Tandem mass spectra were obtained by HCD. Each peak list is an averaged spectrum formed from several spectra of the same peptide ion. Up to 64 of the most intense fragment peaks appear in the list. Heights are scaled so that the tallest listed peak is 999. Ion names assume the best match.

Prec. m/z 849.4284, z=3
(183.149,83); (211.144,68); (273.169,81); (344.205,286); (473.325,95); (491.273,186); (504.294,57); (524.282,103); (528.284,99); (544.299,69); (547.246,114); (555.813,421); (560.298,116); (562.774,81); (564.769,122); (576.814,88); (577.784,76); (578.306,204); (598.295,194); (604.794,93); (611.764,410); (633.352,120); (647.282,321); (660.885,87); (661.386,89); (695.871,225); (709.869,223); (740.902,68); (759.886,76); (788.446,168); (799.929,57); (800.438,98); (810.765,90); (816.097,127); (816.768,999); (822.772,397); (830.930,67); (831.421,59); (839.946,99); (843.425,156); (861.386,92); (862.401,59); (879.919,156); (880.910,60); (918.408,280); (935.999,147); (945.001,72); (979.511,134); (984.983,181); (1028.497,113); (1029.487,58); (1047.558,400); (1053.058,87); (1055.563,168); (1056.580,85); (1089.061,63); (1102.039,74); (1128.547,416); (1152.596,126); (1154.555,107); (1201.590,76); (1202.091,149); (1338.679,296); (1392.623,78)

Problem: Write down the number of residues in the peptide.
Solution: Residue count: 23.

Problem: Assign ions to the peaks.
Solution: int(PI-CO) (183.149), int(PI) (211.144), b2+ (273.169), b3+ (344.205), b4+ (491.273), b10-H3PO4++ (555.813), b5-H2O+ (560.298), y11++ (564.769), b5+ (578.306), b10++ (604.794), b12-H3PO4++ (660.885), b12-H3PO4++ iso1 (661.386), b12++ (709.869), b7+ (788.446), p-H3PO4+++ (816.768), y16-H3PO4++ (830.930), y16-H3PO4++ iso1 (831.421), y8+ (861.386), y8+ iso1 (862.401), y16++ (879.919), y9+ (918.408), y18-H3PO4++ (935.999), y19-H3PO4++ (979.511), y18++ (984.983), y19++ (1028.497), y20-H3PO4++ (1053.058), b21-H3PO4++ (1089.061), y20++ (1102.039), y11+ (1128.547), y13+ (1338.679)

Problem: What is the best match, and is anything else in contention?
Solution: (itraq4)-GAAFSPIPRS(ph)PLPIGPSSC(cam)ASPR [high]

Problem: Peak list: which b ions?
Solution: b2, b3, b4, b5, b7, b10 and b12.

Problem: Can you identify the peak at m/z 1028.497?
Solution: You are looking at y19++ at m/z 1028.497, which corresponds to the last 19 residues (SPIPRSPLPIGPSSCASPR), charge 2+.